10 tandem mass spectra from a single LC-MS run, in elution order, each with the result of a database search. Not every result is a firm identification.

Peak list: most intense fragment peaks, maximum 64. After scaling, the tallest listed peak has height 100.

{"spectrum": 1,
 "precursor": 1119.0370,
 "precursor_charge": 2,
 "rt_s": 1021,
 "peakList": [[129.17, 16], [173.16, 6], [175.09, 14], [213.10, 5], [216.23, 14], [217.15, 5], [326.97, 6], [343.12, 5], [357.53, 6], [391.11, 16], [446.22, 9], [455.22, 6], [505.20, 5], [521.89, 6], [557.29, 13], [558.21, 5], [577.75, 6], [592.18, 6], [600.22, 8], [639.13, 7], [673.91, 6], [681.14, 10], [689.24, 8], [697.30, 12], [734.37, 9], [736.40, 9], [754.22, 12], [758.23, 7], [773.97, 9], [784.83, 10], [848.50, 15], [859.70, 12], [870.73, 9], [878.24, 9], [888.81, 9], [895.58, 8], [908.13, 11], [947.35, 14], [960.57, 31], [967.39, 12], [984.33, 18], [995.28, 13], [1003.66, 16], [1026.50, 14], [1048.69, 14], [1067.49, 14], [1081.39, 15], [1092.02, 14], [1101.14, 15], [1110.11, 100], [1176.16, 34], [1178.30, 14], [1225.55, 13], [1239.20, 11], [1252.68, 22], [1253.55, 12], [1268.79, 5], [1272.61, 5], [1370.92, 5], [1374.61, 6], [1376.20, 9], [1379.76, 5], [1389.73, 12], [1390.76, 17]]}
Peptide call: MVSKEQGSHYETAGNLLSER with an M+1 precursor 0.90
Monoisotopic mass: 2235.0590 Da; Neutral mass: 2236.059 Da (M+1 peak); Order taken from the database: M1-V2, S3-K4, E5-S8, Y10-E11, A13-L17, S18-E19
Fragment matches: 175.09 [y1], 213.10 [b2-H2O], 391.11 [y3], 446.22 [b4], 557.29 [b5-H2O], 600.22 [y5-NH3], 859.70 [y8], 960.57 [y9], 967.39 [b9-NH3], 984.33 [b9], 1003.66 [y18^2], 1252.68 [y11], 1253.55 [y11 iso1], 1389.73 [y12]

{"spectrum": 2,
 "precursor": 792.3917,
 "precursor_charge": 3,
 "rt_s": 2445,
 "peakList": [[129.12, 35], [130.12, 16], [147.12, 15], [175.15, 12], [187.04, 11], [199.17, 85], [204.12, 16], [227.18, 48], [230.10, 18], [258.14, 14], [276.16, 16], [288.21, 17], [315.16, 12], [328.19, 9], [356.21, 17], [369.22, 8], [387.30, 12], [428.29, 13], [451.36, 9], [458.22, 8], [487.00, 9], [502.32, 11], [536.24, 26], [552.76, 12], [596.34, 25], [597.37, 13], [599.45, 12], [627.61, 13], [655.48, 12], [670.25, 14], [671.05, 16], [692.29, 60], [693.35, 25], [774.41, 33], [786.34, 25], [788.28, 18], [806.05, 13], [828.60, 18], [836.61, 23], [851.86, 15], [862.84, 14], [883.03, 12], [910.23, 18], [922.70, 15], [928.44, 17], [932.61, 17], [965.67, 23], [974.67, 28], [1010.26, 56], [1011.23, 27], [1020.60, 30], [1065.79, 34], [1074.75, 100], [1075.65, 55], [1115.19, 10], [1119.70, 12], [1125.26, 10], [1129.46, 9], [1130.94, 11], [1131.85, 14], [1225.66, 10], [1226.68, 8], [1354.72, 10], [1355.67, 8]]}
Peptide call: LLEAEQRAENAETQVGVMEEK with an M+1 precursor 0.98
Monoisotopic mass: 2373.1482 Da; Neutral mass: 2374.153 Da (M+1 peak); Order taken from the database: Q6-A11, T13-V15, G16-V17, M18-E19
Fragment matches: 129.12 [y1-H2O], 147.12 [y1], 199.17 [a2], 227.18 [b2], 258.14 [y2-H2O], 276.16 [y2], 328.19 [a3], 356.21 [b3], 536.24 [y4], 692.29 [y6], 693.35 [y6 iso1], 774.41 [y7-NH3], 786.34 [prec-H2O^3], 910.23 [y16^2], 974.67 [y17^2], 1010.26 [y18^2], 1020.60 [y9], 1074.75 [y19^2], 1130.94 [y20^2], 1225.66 [b11], 1226.68 [b11 iso1], 1354.72 [b12], 1355.67 [b12 iso1]

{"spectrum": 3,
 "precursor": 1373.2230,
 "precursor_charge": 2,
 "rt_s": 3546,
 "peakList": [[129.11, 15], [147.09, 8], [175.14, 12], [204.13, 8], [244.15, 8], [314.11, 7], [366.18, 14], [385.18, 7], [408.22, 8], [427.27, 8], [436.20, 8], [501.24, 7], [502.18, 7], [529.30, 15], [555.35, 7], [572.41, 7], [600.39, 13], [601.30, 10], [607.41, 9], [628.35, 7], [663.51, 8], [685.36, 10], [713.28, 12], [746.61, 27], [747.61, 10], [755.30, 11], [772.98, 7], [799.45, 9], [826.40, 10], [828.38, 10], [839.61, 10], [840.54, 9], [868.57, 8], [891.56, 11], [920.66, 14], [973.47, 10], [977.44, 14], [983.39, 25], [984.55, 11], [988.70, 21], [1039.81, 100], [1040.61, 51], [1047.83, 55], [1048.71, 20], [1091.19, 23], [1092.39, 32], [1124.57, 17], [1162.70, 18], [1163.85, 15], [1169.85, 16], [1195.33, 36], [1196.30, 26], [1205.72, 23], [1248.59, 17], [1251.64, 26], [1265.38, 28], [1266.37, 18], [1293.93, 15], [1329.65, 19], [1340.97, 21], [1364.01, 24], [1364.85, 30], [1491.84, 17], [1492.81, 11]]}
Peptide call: SKPESLILDEGELKISSPNTFTNPK with an M+1 precursor 0.65
Neutral mass: 2744.431 Da (M+1 peak)
Fragment matches: 129.11 [y1-H2O], 147.09 [y1], 244.15 [y2], 501.24 [a5], 529.30 [b5], 755.30 [b7], 868.57 [b8], 983.39 [b9], 984.55 [b9 iso1], 1092.39 [y10], 1205.72 [y11], 1265.38 [y23^2], 1364.01 [prec-H2O^2]

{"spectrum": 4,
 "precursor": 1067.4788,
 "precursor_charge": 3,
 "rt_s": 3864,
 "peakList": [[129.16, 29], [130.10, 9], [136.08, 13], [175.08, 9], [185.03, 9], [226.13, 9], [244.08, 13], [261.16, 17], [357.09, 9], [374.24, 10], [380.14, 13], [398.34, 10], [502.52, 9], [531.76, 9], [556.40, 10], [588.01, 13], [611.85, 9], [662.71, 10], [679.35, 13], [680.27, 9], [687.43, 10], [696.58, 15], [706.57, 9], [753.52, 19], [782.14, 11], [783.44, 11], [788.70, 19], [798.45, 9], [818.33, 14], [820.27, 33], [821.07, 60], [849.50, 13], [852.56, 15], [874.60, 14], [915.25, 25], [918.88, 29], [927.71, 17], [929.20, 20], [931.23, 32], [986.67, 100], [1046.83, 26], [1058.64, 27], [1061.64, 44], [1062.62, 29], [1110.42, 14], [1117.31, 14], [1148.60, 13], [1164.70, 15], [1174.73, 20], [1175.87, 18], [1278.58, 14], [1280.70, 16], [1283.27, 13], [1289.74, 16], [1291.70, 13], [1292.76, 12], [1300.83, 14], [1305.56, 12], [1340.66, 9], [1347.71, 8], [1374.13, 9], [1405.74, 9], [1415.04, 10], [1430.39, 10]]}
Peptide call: GADPSGDSEGHEQGFYLYDLGSTHGTFLNK with an M+1 precursor 0.80 or GADPSGDSEGHEQ[+0.9840]GFYLYDLGSTHGTFLNK 0.05
Neutral mass: 3199.415 Da (M+1 peak)
Fragment matches (first sequence): 129.16 [b2], 136.08 [imm(Y)], 226.13 [b3-H2O], 244.08 [b3], 261.16 [y2], 374.24 [y3], 588.01 [y11^2], 679.35 [y6], 687.43 [b8], 783.44 [y14^2], 798.45 [b9-H2O or y7-H2O], 874.60 [b17^2], 1061.64 [y10], 1062.62 [y10 iso1], 1174.73 [y11], 1175.87 [y11 iso1], 1280.70 [b25-H2O^2], 1289.74 [y12], 1291.70 [y23-H2O^2], 1300.83 [y23^2], 1430.39 [y26^2]

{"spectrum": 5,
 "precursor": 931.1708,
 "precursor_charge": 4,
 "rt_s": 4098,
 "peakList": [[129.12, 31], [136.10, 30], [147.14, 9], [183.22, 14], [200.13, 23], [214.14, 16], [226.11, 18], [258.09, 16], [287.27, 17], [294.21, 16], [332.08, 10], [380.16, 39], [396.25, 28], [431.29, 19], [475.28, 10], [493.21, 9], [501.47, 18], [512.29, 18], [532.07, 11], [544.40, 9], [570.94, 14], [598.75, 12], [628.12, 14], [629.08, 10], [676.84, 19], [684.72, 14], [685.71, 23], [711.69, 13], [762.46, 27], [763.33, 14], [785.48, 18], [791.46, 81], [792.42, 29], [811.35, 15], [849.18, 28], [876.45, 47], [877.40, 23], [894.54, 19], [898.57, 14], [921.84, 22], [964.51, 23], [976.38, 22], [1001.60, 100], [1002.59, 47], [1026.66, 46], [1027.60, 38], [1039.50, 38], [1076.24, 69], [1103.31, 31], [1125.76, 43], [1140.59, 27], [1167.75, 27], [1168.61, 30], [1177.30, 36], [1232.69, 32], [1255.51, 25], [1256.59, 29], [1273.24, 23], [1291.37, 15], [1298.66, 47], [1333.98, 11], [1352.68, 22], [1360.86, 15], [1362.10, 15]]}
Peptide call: AKSPQPPVEEEDEHFDDTVVCLDTYNCDLHFK with an M+1 precursor 0.99
Monoisotopic mass: 3719.6396 Da; Neutral mass: 3720.654 Da (M+1 peak); Order taken from the database: A1-K2, P4-Q5, P6-D17, C27-D28
Fragment matches: 129.12 [y1-H2O], 136.10 [imm(Y)], 147.14 [y1], 183.22 [b2-NH3], 200.13 [b2], 287.27 [b3], 294.21 [y2], 431.29 [y3], 512.29 [b5], 544.40 [y4], 570.94 [y9^2], 684.72 [b18^3 or y11^2], 762.46 [y6], 763.33 [y6 iso1], 876.45 [y7], 877.40 [y7 iso1], 976.38 [b17^2], 1026.66 [b18^2], 1039.50 [y8], 1076.24 [b19^2], 1125.76 [b20^2], 1140.59 [y9], 1177.30 [b21^2], 1255.51 [y10], 1291.37 [b23^2]

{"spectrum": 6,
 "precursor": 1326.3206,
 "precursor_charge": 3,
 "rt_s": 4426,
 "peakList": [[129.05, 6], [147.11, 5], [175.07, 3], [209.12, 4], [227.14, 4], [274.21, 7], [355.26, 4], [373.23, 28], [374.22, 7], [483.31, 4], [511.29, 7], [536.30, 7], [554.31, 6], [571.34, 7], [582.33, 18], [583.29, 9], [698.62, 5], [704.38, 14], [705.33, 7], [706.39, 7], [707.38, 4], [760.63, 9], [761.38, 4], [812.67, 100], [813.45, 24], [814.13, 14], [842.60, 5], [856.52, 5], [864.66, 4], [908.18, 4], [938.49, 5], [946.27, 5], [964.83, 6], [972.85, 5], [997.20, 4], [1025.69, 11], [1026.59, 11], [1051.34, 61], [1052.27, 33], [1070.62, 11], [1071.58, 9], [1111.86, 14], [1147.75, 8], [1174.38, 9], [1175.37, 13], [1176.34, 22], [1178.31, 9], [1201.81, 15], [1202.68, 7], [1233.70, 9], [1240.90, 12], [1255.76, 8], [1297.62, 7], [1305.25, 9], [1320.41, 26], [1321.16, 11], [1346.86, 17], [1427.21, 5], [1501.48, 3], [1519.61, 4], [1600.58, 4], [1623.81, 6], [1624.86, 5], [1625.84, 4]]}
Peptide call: LVQQLRAEKESLESALMGTHQ[+0.9840]ELEMFGSQPAYPEK with an M+1 precursor 0.65 or LVQQ[+0.9840]LRAEKESLESALMGTHQELEMFGSQPAYPEK with an M+1 precursor 0.10 or LVQ[+0.9840]QLRAEKESLESALMGTHQELEMFGSQPAYPEK with an M+1 precursor 0.05 or LVQQLRAEKESLESALMGTHQELEMFGSQ[+0.9840]PAYPEK with an M+1 precursor 0.05
Neutral mass: 3975.940 Da (M+1 peak)
Fragment matches (first sequence): 129.05 [y1-H2O], 147.11 [y1], 355.26 [y3-H2O], 373.23 [y3], 374.22 [y3 iso1], 536.30 [y4], 582.33 [b5], 698.62 [b12^2], 704.38 [y6], 705.33 [y6 iso1], 938.49 [b8], 997.20 [y17^2], 1025.69 [y18^2], 1111.86 [b20^2], 1147.75 [y20^2 or b31^3], 1174.38 [y21-H2O^2 or y21-NH3^2], 1176.34 [b21^2], 1240.90 [b22^2], 1320.41 [prec-H2O^3], 1427.21 [b25^2], 1519.61 [y27^2]

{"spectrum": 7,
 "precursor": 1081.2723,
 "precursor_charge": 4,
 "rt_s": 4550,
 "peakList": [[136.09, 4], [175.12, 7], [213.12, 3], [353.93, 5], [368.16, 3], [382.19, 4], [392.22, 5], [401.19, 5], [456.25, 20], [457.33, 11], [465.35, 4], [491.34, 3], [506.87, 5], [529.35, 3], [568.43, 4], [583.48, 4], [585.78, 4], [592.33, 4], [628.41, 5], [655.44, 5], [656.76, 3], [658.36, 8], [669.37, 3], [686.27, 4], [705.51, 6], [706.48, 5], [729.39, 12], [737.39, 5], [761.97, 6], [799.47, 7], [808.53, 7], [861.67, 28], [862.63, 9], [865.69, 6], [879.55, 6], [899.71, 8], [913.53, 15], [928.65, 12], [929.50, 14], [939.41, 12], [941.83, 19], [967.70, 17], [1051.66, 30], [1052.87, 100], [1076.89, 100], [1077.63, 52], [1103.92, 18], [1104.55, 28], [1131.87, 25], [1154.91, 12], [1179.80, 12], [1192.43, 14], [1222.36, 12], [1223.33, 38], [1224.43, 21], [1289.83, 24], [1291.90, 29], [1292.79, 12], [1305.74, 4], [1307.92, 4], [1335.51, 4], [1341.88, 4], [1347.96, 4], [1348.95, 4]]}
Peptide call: DERATLLNVPDLSDSIHSANASERDDISEIQSLASDHSGR with an M+1 precursor 0.95
Monoisotopic mass: 4320.0490 Da; Neutral mass: 4321.060 Da (M+1 peak); Order taken from the database: D1-R3, A4-L6, P10-I16, A19-R24, I27-E29, S32-L33, S35-D36, H37-G39
Fragment matches: 175.12 [y1], 401.19 [b3], 456.25 [y4], 465.35 [y9^2], 506.87 [b9^2], 529.35 [y10^2], 585.78 [y11^2], 658.36 [y6], 686.27 [b6], 729.39 [y7], 799.47 [b7], 861.67 [y24^3 or b16-H2O^2], 865.69 [y16^2], 913.53 [b8], 929.50 [y9], 939.41 [b17^2], 941.83 [b26^3], 1051.66 [y19^2 or b29^3], 1076.89 [prec-H2O^4], 1103.92 [y31^3], 1131.87 [b31^3], 1179.80 [y22^2], 1223.33 [y23^2], 1291.90 [y24^2]

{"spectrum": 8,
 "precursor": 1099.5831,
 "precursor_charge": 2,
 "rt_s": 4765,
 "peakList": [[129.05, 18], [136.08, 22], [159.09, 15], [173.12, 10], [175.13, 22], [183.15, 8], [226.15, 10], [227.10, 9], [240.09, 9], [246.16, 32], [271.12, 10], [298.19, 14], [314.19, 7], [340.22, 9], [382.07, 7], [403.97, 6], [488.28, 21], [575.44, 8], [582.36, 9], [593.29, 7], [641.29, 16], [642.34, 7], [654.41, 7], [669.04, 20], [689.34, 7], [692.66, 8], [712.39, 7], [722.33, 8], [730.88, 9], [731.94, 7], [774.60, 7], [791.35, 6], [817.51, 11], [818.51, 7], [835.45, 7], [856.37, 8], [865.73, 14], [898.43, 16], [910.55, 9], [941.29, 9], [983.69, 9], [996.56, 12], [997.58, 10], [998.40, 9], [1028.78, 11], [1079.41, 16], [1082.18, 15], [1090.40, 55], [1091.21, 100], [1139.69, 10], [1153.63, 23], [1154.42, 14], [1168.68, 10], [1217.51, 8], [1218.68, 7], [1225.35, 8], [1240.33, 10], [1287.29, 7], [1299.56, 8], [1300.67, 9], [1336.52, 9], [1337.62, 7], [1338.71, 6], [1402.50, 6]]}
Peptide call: NRQLEQELQQLSLELEAR with an M+1 precursor 0.99
Monoisotopic mass: 2196.1499 Da; Neutral mass: 2197.152 Da (M+1 peak); Order taken from the database: N1-R2, Q3-E5, Q6-E7, L8-Q9, Q10-L11, S12-E14, L15-E16
Fragment matches: 175.13 [y1], 246.16 [y2], 271.12 [b2], 382.07 [b3-NH3], 488.28 [y4], 641.29 [b5], 642.34 [b5 iso1], 712.39 [y6-H2O], 817.51 [y7], 818.51 [y7 iso1], 898.43 [b7], 1090.40 [prec-H2O^2], 1139.69 [b9], 1168.68 [y10-H2O]

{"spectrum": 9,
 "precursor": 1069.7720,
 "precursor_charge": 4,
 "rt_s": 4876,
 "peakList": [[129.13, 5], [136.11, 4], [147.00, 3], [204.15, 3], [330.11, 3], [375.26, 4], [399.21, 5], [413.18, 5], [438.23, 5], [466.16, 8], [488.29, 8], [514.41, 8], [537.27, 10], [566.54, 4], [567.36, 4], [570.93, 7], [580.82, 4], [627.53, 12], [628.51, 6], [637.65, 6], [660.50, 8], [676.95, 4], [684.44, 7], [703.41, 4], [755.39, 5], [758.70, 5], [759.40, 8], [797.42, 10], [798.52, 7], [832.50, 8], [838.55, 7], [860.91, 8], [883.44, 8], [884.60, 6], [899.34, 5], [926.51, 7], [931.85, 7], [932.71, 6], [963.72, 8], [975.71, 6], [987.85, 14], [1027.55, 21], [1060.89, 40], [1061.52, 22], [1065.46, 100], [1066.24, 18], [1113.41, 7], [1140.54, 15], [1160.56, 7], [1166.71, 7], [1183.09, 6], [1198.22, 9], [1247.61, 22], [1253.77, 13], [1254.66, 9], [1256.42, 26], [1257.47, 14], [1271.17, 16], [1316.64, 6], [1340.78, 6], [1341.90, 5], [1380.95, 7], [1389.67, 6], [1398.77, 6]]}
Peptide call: EGAAHAFAQYNLDQFTPVKIEGYEDQVLITEHGDLGNGK with an M+1 precursor 0.85
Monoisotopic mass: 4274.0556 Da; Neutral mass: 4275.059 Da (M+1 peak); Order taken from the database: E1-H5, Y10-N11, L12-T16, P17-E24, D25-Q26, G33-D34, G36-N37
Fragment matches: 129.13 [y1-H2O], 136.11 [imm(Y)], 147.00 [y1], 204.15 [y2], 375.26 [y4], 399.21 [y8^2], 438.23 [a5], 466.16 [b5], 488.29 [y5], 514.41 [y10^2], 537.27 [b6], 570.93 [y11^2], 580.82 [b11^2], 627.53 [y12^2], 660.50 [y7], 676.95 [y13^2], 684.44 [b7], 755.39 [b8], 797.42 [y8], 883.44 [b9], 884.60 [b9 iso1], 926.51 [y9], 1027.55 [y10], 1065.46 [prec-H2O^4], 1140.54 [y11], 1160.56 [b11], 1198.22 [y32^3], 1253.77 [y12], 1254.66 [y12 iso1], 1256.42 [y23^2], 1340.78 [b24^2]

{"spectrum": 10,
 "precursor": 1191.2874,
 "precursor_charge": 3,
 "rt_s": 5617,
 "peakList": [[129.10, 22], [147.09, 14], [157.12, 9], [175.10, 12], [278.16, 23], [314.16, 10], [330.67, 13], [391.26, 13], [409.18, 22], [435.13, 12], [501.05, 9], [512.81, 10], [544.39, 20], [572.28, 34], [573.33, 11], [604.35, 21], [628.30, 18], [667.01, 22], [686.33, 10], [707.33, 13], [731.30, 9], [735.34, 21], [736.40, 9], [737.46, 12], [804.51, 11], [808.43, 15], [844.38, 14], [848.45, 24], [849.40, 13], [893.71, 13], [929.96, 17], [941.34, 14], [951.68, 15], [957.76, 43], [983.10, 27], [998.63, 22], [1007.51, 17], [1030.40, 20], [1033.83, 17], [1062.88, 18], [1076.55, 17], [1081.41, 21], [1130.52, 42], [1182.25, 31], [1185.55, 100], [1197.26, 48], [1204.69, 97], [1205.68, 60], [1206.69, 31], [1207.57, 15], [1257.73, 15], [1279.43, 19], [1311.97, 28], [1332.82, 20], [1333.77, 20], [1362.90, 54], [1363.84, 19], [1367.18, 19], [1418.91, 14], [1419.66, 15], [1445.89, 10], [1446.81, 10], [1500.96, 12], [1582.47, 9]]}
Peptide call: IASHYYITNDTVQTYNQ[+0.9840]LLKPTLSEIELFR 0.50 or IASHYYITNDTVQTYN[+0.9840]QLLKPTLSEIELFR 0.35
Neutral mass: 3570.840 Da
Fragment matches (first sequence): 157.12 [a2 or y1-H2O], 175.10 [y1], 391.26 [b4-H2O], 409.18 [b4], 572.28 [b5], 573.33 [b5 iso1], 667.01 [y11^2], 707.33 [a6], 735.34 [b6], 736.40 [b6 iso1], 804.51 [b14^2], 848.45 [b7], 849.40 [b7 iso1], 983.10 [y16^2], 998.63 [b17-H2O^2], 1007.51 [b17^2], 1033.83 [y17^2], 1185.55 [prec-H2O^3], 1204.69 [y10], 1205.68 [y10 iso1], 1332.82 [y11], 1333.77 [y11 iso1], 1362.90 [y23^2], 1419.66 [y24^2], 1445.89 [y12], 1446.81 [y12 iso1], 1500.96 [y25^2], 1582.47 [y26^2]

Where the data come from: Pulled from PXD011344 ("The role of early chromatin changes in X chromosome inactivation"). The specimen is from Mus musculus. The study examines the order of chromatin and transcription changes during X chromosome loss of activity, induced by doxycycline-driven Xist expression in female mouse embryonic stem cells. To find HDAC3 interaction partners, anti-FLAG immunoprecipitations from endogenously 3xFLAG-tagged HDAC3 cells were compared with untagged parental cells by label-free mass spectrometry, in five replicates each. Digestion enzyme: trypsin. MS instrument: Orbitrap Fusion | fragmentation: HCD. Expect fragment mass errors of up to 0.5 m/z.